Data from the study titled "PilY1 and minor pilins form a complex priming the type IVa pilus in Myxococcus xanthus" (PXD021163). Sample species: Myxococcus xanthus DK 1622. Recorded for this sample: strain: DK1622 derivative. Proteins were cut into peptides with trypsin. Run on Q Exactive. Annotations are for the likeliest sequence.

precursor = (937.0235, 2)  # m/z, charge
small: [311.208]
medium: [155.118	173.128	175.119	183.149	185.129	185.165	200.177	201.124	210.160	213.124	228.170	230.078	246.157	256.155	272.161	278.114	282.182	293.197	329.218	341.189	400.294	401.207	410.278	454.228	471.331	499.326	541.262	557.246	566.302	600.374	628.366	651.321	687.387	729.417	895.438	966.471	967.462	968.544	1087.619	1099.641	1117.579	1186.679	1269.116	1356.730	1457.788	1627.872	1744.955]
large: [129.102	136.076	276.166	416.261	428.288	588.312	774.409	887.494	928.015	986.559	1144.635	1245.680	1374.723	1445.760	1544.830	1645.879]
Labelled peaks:
1445.76: y15
416.26: y4
1245.68: y13
1374.72: y14
1144.64: y12
887.49: b9
1645.88: y17
986.56: b10
774.41: y8
928.02: parent-H2O(2+)
1544.83: y16
588.31: y6
428.29: b4
175.12: y1
1087.62: y11
400.29: a4
628.37: b6
329.22: b3
499.33: b5
185.13: int IA
729.42: b7
201.12: int VT
228.17: b2
687.39: y7
1099.64: b11
173.13: int VT-CO
968.54: b10-H2O
200.18: a2
471.33: a5
401.21: int TVAE
272.16: int TVA
600.37: a6
410.28: b4-H2O
1744.96: y18
246.16: y2
210.16: b2-H2O
1356.73: y14-H2O
1627.87: b17
230.08: int GDG
1457.79: b15
1186.68: b12
311.21: b3-H2O
Putative peptide: KVTVAETGTVLSVGDGIAR
Confidence in the match: high, 99%
Calculated mass: 1872.0316 Da | Bonds covered: 16 of 18 | Protein match: ATP synthase subunit alpha (atpA, Q1CWT2) | Protein positions: 22-40 | Protein's organism: Myxococcus xanthus